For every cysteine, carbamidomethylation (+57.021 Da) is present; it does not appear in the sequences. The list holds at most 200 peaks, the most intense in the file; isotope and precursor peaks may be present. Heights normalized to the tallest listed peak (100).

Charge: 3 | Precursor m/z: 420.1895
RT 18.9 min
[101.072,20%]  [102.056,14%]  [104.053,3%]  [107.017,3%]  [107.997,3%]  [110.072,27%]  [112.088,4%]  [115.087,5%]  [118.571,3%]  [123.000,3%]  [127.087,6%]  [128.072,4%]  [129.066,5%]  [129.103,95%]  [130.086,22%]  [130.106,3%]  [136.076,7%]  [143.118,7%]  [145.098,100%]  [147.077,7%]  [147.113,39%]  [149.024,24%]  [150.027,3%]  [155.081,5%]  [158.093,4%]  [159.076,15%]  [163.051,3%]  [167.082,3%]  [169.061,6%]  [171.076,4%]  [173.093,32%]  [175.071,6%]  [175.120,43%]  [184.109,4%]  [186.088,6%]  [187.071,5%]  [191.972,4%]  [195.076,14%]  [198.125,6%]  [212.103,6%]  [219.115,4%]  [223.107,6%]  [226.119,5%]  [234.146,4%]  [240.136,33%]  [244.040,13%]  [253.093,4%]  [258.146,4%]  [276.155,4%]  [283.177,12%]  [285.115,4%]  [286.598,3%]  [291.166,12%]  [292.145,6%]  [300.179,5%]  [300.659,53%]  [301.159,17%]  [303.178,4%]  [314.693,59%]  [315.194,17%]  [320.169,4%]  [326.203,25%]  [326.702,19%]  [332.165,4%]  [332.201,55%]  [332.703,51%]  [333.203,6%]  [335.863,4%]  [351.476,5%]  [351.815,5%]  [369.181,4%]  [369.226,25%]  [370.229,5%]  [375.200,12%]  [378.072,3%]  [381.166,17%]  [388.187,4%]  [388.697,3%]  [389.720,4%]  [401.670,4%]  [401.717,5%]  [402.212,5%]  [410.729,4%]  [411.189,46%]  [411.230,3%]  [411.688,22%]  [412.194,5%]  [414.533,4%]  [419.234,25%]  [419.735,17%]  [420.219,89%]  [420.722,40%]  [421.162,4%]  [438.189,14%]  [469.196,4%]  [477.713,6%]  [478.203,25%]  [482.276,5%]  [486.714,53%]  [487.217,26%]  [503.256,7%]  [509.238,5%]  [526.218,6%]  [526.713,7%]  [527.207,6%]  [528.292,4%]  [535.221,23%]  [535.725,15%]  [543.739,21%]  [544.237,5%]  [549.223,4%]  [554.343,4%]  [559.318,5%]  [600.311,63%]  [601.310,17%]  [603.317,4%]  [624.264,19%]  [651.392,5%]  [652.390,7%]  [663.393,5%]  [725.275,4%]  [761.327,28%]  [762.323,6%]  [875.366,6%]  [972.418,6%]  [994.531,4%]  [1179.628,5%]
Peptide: TANPNHDMSGSK
Conf.: firm, 99%
Modified residues: none; Molecular formula: C49H79N17O20S; Bonds covered: 9 of 11; From protein: UPF0711 protein C18orf21 (C18orf21, Q32NC0); Protein positions: 144-155; Protein's organism: Homo sapiens
Explained peaks: 104.05 M immonium, 110.07 H immonium, 129.10 y1-H2O, 130.09 y1-NH3, 130.11 y1-H2O+i, 145.10 a2, 147.11 y1, 155.08 b2-H2O, 173.09 b2, 234.15 y2, 291.17 y3, 381.17 y7^2, 438.19 y8^2, 477.71 y9-H2O^2, 478.20 y9-NH3^2, 486.71 y9^2, 487.22 y9^2+i, 509.24 y5, 535.22 y10-NH3^2, 535.73 y10-NH3^2+i, 543.74 y10^2, 544.24 y10^2+i, 624.26 y6, 761.33 y7, 762.32 y7+i, 875.37 y8, 972.42 y9

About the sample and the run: Sample source (organism): Homo sapiens. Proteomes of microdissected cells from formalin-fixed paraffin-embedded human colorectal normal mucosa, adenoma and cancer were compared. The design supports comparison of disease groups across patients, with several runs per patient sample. The proteins had been digested by trypsin. Fragmentation technique: HCD.